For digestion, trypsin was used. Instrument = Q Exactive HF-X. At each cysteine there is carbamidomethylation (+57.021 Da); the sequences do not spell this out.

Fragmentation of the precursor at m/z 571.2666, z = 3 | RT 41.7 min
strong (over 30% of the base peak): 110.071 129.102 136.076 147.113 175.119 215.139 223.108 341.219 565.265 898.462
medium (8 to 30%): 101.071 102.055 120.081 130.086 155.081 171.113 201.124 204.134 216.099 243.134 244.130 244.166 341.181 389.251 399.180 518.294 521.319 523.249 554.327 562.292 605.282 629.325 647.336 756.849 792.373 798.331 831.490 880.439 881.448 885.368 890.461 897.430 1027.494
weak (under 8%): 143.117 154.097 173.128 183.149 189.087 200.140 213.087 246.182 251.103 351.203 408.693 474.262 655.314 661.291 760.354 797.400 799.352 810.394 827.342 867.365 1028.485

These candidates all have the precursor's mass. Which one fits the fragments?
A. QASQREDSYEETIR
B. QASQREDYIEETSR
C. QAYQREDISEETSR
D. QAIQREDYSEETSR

A, that is, QASQREDSYEETIR.

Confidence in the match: 0.99
Annotation:
136.076 → imm. Y
565.265 → precursor-H2O+++
175.119 → y1
647.336 → y5
756.849 → y12++
518.294 → y4
897.430 → y7
885.368 → b8-NH3
102.055 → imm. E
792.373 → y13++
798.331 → b7-NH3
389.251 → y3
101.071 → a1
629.325 → y5-H2O
399.180 → b7-H2O++
810.394 → y6